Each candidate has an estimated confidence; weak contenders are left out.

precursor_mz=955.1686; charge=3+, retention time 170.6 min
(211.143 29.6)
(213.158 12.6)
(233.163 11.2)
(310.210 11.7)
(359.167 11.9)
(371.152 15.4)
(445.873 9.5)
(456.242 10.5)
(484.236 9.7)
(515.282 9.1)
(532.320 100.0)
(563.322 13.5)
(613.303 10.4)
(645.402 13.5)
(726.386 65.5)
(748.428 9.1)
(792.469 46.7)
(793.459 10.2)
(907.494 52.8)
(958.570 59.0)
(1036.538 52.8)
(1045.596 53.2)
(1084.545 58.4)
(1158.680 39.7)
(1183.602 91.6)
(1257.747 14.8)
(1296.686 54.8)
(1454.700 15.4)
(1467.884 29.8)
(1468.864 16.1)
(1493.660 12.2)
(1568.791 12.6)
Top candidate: LALHQYPNFPSEGILFEDFLPIFR
Certainty: fairly confident, 90%
Molecular formula: C139H199N31O35
Precursor error: +3.3 ppm
Share of listed intensity explained: 66%
Bond coverage: 11 of 23
From protein: Adenine phosphoribosyltransferase 1 (APT1, P49435)
Taxon: Saccharomyces cerevisiae
Fragment matches:
(211.143 29.6) internal-LP
(213.158 12.6) unassigned
(233.163 11.2) unassigned
(310.210 11.7) unassigned
(359.167 11.9) internal-PNF
(371.152 15.4) internal-PSEG
(445.873 9.5) unassigned
(456.242 10.5) unassigned
(484.236 9.7) internal-PSEGI
(515.282 9.1) unassigned
(532.320 100.0) y4
(563.322 13.5) b5
(613.303 10.4) unassigned
(645.402 13.5) y5
(726.386 65.5) b6
(748.428 9.1) unassigned
(792.469 46.7) y6
(793.459 10.2) unassigned
(907.494 52.8) y7
(958.570 59.0) unassigned
(1036.538 52.8) y8
(1045.596 53.2) unassigned
(1084.545 58.4) b9
(1158.680 39.7) unassigned
(1183.602 91.6) y9
(1257.747 14.8) unassigned
(1296.686 54.8) y10
(1454.700 15.4) b13
(1467.884 29.8) unassigned
(1468.864 16.1) unassigned
(1493.660 12.2) unassigned
(1568.791 12.6) unassigned

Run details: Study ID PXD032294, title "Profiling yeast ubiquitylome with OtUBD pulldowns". Sample: Saccharomyces cerevisiae. Sample conditions: material: whole cell lysate, affinity pulldown eluate; medium: YPD; time: mid-exponential phase. Digestion was done with trypsin. Spectra were acquired on Q Exactive.